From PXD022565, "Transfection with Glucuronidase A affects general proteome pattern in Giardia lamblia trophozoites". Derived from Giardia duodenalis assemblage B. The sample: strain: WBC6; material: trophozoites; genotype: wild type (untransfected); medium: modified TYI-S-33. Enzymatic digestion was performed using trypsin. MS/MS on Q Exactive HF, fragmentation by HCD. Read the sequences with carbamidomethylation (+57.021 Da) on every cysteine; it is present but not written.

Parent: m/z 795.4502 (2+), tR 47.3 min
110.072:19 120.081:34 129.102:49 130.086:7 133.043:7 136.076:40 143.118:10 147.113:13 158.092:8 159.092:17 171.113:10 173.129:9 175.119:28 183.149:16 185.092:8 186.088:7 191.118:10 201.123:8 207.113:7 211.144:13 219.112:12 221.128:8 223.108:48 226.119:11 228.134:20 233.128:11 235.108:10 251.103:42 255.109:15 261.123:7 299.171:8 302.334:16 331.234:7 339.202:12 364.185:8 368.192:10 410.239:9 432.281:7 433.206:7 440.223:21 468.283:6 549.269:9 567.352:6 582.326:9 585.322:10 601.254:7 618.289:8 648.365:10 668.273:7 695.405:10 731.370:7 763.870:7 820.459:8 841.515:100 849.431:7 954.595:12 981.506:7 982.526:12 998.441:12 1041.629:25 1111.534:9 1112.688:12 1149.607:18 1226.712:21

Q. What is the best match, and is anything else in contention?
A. SYINASIPQLATALK
Confidence in the match: high

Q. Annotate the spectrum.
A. [(147.113, "y1+"), (331.234, "y3+"), (432.281, "y4+"), (841.515, "y8+"), (954.595, "y9+"), (1041.629, "y10+"), (1226.712, "y12+"), (251.103, "b2+"), (364.185, "b3+"), (549.269, "b5+"), (129.102, "y1-H2O+"), (130.086, "y1-NH3+"), (618.289, "b6-H2O+"), (731.370, "b7-H2O+"), (223.108, "a2+"), (299.171, "int(INA)"), (339.202, "int(IPQ)"), (410.239, "int(PQLA)"), (582.326, "int(PQLATA)"), (136.076, "Y immonium")]